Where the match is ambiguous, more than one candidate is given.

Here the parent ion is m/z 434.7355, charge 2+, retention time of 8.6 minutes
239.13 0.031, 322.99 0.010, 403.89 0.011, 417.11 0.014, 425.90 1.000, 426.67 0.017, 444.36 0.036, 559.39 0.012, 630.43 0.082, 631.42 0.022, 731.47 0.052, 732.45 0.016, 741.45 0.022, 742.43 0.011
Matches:
1) HTADVAVR (confidence 0.85)
2) HTALEAAR (confidence 0.10)
Different peptides fit this precursor.
PTMs: none; Calculated monoisotopic mass: 867.4563 Da; Error: +0.2 ppm; Cleavages seen: 3 of 7; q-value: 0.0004; Measured neutral mass: 867.456 Da
Matched peaks for the leading candidate: 239.13 = b2 | 425.90 = precursor-H2O^2 | 444.36 = y4 | 630.43 = y6 | 631.42 = y6 iso1 | 731.47 = y7 | 732.45 = y7 iso1

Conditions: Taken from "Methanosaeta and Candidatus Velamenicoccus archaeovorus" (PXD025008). Sample conditions: run type: fraction series; organism: Methanosaeta and Candidatus Velamenicoccus archaeovorus (enrichment culture); material: cells; medium: methanogenic medium with limonene as carbon source; fraction: gel slice 10. Protein cleavage by trypsin. The instrument in this experiment was LTQ Orbitrap Velos; ions were fragmented by CID. Low-resolution MS/MS; allow 0.5 m/z on fragment masses.